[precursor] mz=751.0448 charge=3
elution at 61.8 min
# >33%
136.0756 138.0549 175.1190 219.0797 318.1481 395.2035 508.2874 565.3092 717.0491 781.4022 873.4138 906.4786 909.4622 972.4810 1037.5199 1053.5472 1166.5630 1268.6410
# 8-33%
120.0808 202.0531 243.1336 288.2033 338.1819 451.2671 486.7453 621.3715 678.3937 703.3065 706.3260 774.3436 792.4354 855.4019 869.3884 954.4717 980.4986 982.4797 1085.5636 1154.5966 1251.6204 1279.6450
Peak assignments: no assignments
Assignment: no peptide assigned
Measured neutral mass: 2250.113 Da

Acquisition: The sample comes from Caenorhabditis elegans. The study asks how the C. elegans dosage compensation condensin IDC is recruited to the X chromosomes and identifies SDC-3 as an adaptor binding the DPY-27 elbow. Purified recombinant condensin IDC subcomplexes and SDC-3 fragments were cross-linked with BS3 and analysed by cross-linking mass spectrometry to support cryo-EM structural modelling. Experimental condition: treatment: BS3 cross-linking; dose: 0.5 mM BS3; extract: in-gel trypsin digest of cross-linked bands. Protease: trypsin. Instrument = Orbitrap Ascend.